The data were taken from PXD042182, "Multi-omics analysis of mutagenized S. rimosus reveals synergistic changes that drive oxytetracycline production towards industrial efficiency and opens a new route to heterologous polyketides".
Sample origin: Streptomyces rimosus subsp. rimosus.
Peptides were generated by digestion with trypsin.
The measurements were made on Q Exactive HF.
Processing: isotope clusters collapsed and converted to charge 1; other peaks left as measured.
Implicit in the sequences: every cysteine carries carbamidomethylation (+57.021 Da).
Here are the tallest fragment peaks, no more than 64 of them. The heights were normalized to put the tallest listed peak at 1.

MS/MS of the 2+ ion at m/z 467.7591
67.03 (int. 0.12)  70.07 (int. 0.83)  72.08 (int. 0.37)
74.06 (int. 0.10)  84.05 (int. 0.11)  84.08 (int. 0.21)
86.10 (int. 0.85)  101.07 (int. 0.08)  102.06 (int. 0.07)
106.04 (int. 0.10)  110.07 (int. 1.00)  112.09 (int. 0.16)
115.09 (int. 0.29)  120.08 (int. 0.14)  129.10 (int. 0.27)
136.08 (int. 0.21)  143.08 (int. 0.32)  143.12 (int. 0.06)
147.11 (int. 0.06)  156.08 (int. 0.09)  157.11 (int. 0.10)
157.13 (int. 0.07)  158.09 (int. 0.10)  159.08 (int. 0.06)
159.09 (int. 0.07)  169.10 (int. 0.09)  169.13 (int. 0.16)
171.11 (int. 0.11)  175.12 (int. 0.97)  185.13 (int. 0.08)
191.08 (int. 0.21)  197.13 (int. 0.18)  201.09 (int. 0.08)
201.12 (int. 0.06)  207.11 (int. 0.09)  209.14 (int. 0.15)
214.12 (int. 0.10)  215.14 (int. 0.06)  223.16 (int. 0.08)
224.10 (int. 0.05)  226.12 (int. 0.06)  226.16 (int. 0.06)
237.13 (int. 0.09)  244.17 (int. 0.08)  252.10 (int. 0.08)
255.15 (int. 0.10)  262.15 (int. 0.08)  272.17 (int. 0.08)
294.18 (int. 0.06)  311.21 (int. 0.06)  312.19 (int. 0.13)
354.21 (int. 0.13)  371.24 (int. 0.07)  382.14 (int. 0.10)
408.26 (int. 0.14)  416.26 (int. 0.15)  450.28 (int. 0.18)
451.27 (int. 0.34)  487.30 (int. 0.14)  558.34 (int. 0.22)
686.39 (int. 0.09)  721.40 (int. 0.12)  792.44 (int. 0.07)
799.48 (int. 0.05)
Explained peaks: 175.12: y1, 86.10: imm. L/I, 143.08: b2, 115.09: a2, 558.34: y6, 136.08: imm. Y, 112.09: imm. R-NH3, 416.26: y4, 487.30: y5, 721.40: y7, 157.11: y1-H2O, 214.12: b3, 158.09: y1-NH3, 792.44: y8
Proposed peptide: AAAYAAGLAR, near certain
Modified residues: none | Precursor mass error: +0.5 ppm | Matched intensity: 34% | Bonds covered: 6 of 9 | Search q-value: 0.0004 | Protein match: Universal stress protein family protein (SRIMR7_05175, A0ABY3YW04)